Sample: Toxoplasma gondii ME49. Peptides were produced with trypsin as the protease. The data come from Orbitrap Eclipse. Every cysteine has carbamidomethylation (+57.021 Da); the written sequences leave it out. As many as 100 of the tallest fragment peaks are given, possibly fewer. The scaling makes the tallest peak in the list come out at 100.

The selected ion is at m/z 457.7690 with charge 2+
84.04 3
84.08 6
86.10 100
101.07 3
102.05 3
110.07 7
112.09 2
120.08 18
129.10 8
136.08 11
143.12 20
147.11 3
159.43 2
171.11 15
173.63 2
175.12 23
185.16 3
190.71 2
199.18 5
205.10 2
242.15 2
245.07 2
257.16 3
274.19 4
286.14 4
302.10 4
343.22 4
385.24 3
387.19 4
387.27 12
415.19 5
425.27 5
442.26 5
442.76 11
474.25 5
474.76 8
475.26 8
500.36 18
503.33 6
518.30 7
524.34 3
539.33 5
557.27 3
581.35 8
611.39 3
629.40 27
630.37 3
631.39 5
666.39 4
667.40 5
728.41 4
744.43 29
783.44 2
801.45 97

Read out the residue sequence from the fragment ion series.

Neutral precursor mass: 913.523 Da, from m/z 457.7690 at charge 2+.

y ladder, read from the C-terminal end, beginning with water plus a proton (19.018):
y1 175.12: +156.10 = R
y2 274.19: +99.07 = V
y3 387.27: +113.08 = L/I
y4 500.36: +113.09 = L/I
y5 629.40: +129.04 = E
y7 801.45: +172.05 = maybe D + G; order not shown
Step from the last y ion to MH+: 113.08 = L/I

b ladder from the N-terminus, baseline proton = 1.007:
b2 171.11: +170.10 = maybe A + V, or G + L/I; order not shown
b3 286.14: +115.03 = D
b4 415.19: +129.05 = E

The complement of y 801.45 lies 57.02 from b 171.11: G

IGDEILVR, calculated mass 913.523 Da, is the peptide that was matched. The steps do not tell L from I, so the letters chosen there are not shown by the ladders.

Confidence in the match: 99%
Interpreted peaks: L/I immonium 86.10 | y7 801.45 | y5 629.40 | y1 175.12 | a2 143.12 | y4 500.36 | b2 171.11 | y3 387.27 | b4 415.19 | internal GDE 302.10 | b3 286.14 | y2 274.19 | a4 387.19 | E-H2O immonium 84.04 | y2-NH3 257.16 | y5-H2O 611.39 | E immonium 102.05 | R-NH3 immonium 112.09 | y7-H2O 783.44 | internal DE 245.07